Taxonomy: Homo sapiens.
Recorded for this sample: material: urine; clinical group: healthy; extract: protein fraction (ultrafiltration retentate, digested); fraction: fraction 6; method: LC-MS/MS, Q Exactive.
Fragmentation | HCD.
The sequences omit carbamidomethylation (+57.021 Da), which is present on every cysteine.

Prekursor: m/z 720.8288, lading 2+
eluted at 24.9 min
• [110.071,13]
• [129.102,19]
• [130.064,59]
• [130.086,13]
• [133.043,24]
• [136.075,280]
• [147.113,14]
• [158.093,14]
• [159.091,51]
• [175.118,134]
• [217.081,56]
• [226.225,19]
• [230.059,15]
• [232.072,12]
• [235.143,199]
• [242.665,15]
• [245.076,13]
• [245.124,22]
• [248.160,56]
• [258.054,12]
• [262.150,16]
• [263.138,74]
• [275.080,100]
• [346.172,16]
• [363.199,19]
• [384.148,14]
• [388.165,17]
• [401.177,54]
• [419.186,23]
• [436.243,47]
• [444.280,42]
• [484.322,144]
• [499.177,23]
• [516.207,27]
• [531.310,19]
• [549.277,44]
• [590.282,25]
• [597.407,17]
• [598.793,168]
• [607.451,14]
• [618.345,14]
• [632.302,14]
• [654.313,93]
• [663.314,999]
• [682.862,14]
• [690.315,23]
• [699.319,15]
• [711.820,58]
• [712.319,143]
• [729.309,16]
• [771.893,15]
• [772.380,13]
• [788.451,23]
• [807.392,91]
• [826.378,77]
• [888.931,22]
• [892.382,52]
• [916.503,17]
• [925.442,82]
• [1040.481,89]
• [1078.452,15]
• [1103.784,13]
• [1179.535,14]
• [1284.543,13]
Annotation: 136.075 -> imm(Y), 158.093 -> y1-NH3, 159.091 -> imm(W), 175.118 -> y1, 217.081 -> a2, 245.076 -> b2, 245.124 -> y2-NH3, 262.150 -> y2, 346.172 -> y3-NH3, 363.199 -> y3, 384.148 -> b3-NH3, 401.177 -> b3, 499.177 -> b4-NH3, 516.207 -> b4, 549.277 -> y4, 590.282 -> y9-NH3(2+), 598.793 -> y9(2+), 654.313 -> y10-H2O(2+), 663.314 -> y10(2+), 711.820 -> precursor-H2O(2+), 712.319 -> precursor-NH3(2+), 729.309 -> b6, 826.378 -> y6, 892.382 -> b7, 925.442 -> y7, 1040.481 -> y8, 1078.452 -> b8, 1179.535 -> y9-NH3
Ranked matches:
#1 DERDVNYWTSR [0.99]
Formula: C61H89N19O22 | Bonds covered: 10 of 10 | Taxon: Homo sapiens | Order taken from the database: none